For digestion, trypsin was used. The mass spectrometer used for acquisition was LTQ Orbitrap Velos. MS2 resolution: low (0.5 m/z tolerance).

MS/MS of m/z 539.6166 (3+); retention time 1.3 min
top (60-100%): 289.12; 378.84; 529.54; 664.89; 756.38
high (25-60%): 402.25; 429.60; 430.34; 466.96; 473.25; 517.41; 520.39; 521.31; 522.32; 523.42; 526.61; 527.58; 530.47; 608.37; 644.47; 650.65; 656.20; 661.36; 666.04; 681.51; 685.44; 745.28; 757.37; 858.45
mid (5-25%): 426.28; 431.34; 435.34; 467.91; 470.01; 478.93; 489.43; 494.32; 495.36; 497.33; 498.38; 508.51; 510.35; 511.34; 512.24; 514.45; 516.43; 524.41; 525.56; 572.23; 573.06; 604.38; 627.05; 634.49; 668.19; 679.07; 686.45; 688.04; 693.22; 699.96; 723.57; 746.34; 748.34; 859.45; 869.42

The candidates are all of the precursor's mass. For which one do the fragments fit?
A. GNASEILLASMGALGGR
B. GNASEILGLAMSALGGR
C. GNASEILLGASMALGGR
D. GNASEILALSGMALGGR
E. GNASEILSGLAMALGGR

Option: D; peptide: GNASEILALSGMALGGR. Matched b and y ions per candidate: 14 for A, 10 for B, 11 for C, 16 for D and 11 for E.

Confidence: 0.99
Peak identities: y3 (289.12), b8++ (378.84), y4 (402.25), b9++ (435.34), y10++ (466.96), y5 (473.25), b10++ (478.93), b6 (572.23), b12++ (573.06), y6 (604.38), b13++ (608.37), y13++ (644.47), y7 (661.36), b14++ (664.89), b7 (685.44), b7 iso1 (686.45), y14++ (688.04), y15++ (723.57), y8 (748.34), b8 (756.38), b8 iso1 (757.37), b9 (869.42)